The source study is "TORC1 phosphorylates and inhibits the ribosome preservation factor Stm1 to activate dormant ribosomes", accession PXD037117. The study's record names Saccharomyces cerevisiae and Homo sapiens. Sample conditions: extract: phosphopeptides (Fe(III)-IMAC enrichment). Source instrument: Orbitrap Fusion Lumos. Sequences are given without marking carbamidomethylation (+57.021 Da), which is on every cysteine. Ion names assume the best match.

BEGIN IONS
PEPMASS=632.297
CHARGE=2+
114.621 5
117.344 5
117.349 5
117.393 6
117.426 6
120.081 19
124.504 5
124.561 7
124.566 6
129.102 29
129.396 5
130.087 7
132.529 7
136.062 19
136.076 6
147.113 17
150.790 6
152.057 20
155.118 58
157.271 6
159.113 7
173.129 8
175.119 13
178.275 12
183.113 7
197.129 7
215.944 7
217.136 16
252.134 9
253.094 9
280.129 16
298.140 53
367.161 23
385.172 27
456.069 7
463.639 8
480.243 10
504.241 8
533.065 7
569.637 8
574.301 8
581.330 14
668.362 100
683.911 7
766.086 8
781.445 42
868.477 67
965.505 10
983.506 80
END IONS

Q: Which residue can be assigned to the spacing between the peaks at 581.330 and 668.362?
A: The step is 87.032; serine (S) has residue mass 87.032 and matches it.

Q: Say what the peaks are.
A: 120.081 (immonium F), 129.102 (y(1)-H2O), 130.087 (y(1)-NH3), 147.113 (y(1)), 183.113 (b(2)-H3PO4), 253.094 (a(2)), 298.140 (b(3)-H3PO4), 385.172 (b(4)-H3PO4), 581.330 (y(5)), 668.362 (y(6)), 781.445 (y(7)), 868.477 (y(8)), 983.506 (y(9))

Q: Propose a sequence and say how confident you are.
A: S[Phospho]IDSISSSFIK 0.99

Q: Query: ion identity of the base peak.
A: m/z: 668.362 | Ion: y(6) | Description: the last 6 residues (SSSFIK), charge 1+